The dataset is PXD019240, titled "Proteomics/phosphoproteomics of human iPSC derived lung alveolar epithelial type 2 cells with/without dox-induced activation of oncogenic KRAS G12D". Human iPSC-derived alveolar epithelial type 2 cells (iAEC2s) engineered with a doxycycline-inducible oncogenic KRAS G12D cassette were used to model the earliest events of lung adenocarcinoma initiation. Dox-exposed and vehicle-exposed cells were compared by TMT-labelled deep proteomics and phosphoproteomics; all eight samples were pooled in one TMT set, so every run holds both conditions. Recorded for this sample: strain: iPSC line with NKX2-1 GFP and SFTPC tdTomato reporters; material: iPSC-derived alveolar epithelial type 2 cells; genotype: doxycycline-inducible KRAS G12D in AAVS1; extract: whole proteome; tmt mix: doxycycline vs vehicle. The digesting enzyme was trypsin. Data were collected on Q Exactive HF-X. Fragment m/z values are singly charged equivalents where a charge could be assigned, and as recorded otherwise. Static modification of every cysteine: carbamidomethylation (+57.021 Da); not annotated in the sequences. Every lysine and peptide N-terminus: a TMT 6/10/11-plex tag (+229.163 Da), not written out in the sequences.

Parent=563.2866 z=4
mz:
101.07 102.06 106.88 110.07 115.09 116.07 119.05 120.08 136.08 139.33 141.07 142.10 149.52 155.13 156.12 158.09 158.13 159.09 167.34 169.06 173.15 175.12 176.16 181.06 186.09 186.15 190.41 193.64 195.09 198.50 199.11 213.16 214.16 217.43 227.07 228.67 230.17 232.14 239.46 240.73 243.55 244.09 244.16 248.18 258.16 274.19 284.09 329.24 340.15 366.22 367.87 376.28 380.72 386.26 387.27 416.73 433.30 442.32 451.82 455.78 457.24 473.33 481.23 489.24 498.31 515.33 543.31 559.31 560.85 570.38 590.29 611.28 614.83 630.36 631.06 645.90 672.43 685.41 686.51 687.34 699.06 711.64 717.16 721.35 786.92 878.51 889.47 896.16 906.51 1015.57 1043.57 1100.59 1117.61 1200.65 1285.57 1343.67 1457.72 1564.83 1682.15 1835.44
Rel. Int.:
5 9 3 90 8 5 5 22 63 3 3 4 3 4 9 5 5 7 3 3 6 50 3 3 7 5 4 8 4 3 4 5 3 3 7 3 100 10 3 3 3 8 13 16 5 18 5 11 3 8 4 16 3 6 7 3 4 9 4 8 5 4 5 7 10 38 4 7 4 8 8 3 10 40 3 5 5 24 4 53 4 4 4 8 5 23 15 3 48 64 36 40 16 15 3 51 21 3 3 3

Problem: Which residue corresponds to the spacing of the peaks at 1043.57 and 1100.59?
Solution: Between the peaks lies a gap of 57.02, matching glycine (G), for which the residue mass is 57.02.

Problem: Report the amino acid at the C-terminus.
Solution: Arginine [R].

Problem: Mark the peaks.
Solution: y1 175.12, y2 274.19, y3 387.27, y4 515.33, y5 630.36, b1²⁺ 193.64, b2²⁺ 258.16, b5 906.51, b6 1043.57, b7 1100.59, b8²⁺ 614.83, b9 1343.67, b10 1457.72, y1-NH3 158.09, y4-NH3 498.31, a5 878.51, a6 1015.57, internal-GQ 186.09, internal-HG 195.09, internal-LV 213.16, internal-QD 244.09, immonium Q 101.07, immonium E 102.06, immonium H 110.07, immonium F 120.08, immonium Y 136.08, intact tag 230.17

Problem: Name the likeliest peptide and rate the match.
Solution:
1) REPFFHGQDNYDQLVR, probability 99%

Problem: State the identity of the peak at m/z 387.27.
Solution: Ion: y3. m/z: 387.27. Corresponds to the last 3 residues (LVR), charge 1+.

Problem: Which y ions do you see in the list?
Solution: y1, y2, y3, y4 and y5.

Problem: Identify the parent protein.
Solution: Casein kinase II subunit alpha' (CSNK2A2, P19784), residues 230 to 245.

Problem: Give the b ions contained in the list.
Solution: b1, b2, b5, b6, b7, b8, b9 and b10.